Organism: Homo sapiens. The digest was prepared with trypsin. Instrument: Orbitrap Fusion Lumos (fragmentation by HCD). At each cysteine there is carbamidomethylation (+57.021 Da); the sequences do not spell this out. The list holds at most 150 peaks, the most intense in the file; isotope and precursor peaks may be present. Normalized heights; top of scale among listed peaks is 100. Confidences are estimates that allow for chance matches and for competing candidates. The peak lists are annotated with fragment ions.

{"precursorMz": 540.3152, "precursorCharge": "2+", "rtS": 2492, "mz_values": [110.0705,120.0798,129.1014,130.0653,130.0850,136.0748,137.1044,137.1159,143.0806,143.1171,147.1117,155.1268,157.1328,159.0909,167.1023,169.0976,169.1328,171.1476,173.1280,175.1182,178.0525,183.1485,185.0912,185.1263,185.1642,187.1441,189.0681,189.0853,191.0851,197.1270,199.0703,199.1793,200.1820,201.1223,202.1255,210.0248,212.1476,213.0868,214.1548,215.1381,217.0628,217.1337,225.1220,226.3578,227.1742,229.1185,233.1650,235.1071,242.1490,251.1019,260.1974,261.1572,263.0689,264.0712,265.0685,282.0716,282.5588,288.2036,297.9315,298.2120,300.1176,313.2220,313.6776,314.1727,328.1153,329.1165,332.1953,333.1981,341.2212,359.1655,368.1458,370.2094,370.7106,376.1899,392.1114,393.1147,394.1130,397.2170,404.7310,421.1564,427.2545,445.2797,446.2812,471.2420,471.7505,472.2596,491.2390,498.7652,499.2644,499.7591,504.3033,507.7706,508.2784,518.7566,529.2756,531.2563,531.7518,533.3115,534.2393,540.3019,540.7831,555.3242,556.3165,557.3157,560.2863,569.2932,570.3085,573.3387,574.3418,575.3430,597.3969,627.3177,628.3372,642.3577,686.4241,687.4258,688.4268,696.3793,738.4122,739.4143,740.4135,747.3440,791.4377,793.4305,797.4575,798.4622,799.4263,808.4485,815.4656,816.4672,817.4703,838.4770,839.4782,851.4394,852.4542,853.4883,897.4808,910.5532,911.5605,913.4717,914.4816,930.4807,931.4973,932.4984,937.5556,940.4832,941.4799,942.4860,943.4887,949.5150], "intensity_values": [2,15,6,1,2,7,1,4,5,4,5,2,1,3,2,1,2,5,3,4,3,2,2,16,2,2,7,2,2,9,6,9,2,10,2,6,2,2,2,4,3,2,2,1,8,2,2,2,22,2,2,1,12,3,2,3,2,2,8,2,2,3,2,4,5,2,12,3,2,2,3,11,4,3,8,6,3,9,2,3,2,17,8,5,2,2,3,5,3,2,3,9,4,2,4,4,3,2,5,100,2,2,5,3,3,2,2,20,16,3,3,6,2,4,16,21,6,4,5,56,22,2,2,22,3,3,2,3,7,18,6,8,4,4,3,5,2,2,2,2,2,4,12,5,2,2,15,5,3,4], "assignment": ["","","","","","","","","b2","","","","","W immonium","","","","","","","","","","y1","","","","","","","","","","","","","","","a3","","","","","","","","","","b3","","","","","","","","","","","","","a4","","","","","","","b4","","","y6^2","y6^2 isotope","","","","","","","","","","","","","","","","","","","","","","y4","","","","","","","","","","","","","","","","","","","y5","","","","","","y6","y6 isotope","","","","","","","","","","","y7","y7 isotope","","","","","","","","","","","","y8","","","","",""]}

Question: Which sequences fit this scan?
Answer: AAVVPLGTWR[+10.0083]
Confidence: 0.99

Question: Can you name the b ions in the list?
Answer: b2, b3 and b4.

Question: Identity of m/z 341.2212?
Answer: Peak m/z 341.2212 -> b4: the first 4 residues (AAVV), charge 1+.

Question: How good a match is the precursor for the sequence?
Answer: m/z calculated: 540.3154. Resulting error: -0.4 ppm.

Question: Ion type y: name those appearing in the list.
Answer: y1, y4, y5, y6, y7 and y8.